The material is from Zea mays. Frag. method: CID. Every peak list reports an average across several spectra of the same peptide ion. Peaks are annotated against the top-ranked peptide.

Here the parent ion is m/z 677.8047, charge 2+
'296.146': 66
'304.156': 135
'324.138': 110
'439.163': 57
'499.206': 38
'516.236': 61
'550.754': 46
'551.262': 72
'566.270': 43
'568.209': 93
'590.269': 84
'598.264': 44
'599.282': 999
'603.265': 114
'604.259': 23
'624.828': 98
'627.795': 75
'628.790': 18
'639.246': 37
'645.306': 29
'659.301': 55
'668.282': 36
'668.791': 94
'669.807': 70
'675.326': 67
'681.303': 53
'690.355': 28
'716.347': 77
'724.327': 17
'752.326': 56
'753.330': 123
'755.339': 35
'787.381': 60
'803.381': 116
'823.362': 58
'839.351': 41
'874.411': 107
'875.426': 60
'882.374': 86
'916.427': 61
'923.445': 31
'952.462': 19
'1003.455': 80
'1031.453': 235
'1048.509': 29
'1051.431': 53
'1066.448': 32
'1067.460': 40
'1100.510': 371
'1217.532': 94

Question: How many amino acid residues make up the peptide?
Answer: A total of 11 residues.

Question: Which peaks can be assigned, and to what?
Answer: 304.16 y2, 516.24 y4, 603.27 y5, 716.35 y6, 787.38 y7, 916.43 y8, 1031.45 y9, 1217.53 y10, 324.14 b2, 439.16 b3, 568.21 b4, 639.25 b5, 752.33 b6, 839.35 b7, 1051.43 b9, 499.21 y4-NH3, 296.15 a2, 724.33 a6, 668.79 precursor-H2O 2+, 604.26 y5 13C

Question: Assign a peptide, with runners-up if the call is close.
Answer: HWDEALSPDER
Posterior probability: 0.99
Other possibilities: none